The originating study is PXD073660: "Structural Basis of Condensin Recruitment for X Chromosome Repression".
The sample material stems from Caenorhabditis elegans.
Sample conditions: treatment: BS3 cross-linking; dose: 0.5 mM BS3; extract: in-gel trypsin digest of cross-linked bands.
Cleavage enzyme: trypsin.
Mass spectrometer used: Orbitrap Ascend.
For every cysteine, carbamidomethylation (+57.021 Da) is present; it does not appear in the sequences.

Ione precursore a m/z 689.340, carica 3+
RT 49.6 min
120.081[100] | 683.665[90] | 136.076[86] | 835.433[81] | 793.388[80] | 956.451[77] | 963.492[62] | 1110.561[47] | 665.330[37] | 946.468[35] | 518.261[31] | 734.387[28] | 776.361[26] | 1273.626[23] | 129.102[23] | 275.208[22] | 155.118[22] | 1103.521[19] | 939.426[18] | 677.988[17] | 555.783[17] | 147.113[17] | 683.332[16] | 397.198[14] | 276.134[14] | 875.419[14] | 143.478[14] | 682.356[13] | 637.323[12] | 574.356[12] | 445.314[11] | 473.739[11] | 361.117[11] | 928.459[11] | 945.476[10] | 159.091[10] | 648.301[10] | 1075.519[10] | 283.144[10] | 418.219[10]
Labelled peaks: y1 +K = 147.113 | y2 +K = 275.208 | y4 +AV = 445.314 | y5 +E = 574.356 | y6 +C = 734.387 | y7 +T = 835.433 | y7 2+ = 418.219 | y8 +Q = 963.492 | y9 +F = 1110.561 | y9 2+ = 555.783 | y10 +Y = 1273.626 | b1 +(+26.02)-K = 155.118 | b4 +YEA = 518.261 | b5 +F = 665.330 | b6 +Q = 793.388 | b6 2+ = 397.198 | b7 +Y = 956.451 | b8 +F = 1103.521 | y1-H2O = 129.102 | y8-H2O = 945.476 | y8-NH3 = 946.468 | y8-NH3 2+ = 473.739 | b5-NH3 = 648.301 | b6-NH3 = 776.361 | b7-NH3 = 939.426 | a7 = 928.459 | a8 = 1075.519 | precursor-H2O 3+ = 683.332 | precursor-NH3 3+ = 683.665 | internal-FQ = 276.134 | internal-CEA = 361.117 | imm F = 120.081 | imm Y = 136.076
Ranked matches: {"(+26.02)-KYEAFQYFQTCEAVKK": 0.90}
Calculated monoisotopic mass: 2064.9979 Da; Bond coverage: 12 of 15; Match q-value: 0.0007; Species: Caenorhabditis elegans; Observed mass: 2064.998 Da